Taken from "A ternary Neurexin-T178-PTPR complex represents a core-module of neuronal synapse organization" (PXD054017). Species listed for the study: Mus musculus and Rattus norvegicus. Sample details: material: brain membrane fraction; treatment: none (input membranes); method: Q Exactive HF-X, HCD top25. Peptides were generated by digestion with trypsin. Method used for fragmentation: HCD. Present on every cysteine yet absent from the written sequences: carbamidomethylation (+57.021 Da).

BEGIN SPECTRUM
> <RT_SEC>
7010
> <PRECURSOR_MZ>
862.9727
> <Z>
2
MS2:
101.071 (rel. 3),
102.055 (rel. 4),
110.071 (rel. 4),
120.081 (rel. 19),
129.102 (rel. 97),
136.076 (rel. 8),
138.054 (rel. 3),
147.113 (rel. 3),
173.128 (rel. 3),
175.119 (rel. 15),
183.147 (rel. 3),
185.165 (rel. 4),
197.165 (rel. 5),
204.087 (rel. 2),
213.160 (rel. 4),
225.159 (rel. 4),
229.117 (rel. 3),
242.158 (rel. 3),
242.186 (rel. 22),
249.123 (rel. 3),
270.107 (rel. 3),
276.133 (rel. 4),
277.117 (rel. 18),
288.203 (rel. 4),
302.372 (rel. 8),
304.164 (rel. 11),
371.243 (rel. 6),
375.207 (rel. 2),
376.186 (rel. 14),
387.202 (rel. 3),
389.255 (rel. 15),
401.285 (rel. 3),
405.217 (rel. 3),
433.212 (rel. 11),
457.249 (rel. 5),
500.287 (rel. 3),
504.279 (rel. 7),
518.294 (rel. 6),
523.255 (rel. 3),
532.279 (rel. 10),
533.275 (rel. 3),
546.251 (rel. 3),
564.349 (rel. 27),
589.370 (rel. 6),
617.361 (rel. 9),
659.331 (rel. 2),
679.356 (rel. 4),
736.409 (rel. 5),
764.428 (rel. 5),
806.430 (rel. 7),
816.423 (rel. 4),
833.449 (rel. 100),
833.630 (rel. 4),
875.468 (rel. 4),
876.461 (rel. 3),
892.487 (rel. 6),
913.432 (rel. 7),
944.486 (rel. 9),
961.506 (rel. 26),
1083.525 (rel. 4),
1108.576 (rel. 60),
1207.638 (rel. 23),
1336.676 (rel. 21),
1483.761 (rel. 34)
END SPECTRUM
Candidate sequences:
  LKFEVFQPGDYIIR, probability 0.99
PTMs: none
Monoisotopic mass: 1723.9297 Da
Precursor error: +0.6 ppm
Matched intensity: 73%
Bonds covered: 12 of 13
Stretches of unproven order: G9-D10
Annotated peaks: 101.071 is Imm-Q | 102.055 is Imm-E | 120.081 is Imm-F | 136.076 is Imm-Y | 175.119 is y1 | 225.159 is b2-NH3 | 229.117 is EV internal | 242.186 is b2 | 249.123 is FE-CO internal | 270.107 is PGD internal | 276.133 is FQ internal | 277.117 is FE internal | 288.203 is y2 | 371.243 is b3-H2O | 375.207 is VFQ internal | 376.186 is FEV internal | 387.202 is KFE-H2O internal | 389.255 is b3 | 401.285 is y3 | 405.217 is KFE internal | 500.287 is b4-H2O | 504.279 is KFEV internal | 518.294 is b4 | 523.255 is FEVF internal | 546.251 is PGDYI internal | 564.349 is y4 | 589.370 is a5 | 617.361 is b5 | 659.331 is PGDYII internal | 736.409 is y6 | 764.428 is b6 | 806.430 is y13++ | 816.423 is y7-NH3 | 833.449 is y7 | 875.468 is b7-NH3 | 876.461 is b7-NH3 isotope | 892.487 is b7 | 944.486 is y8-NH3 | 961.506 is y8 | 1108.576 is y9 | 1207.638 is y10 | 1336.676 is y11 | 1483.761 is y12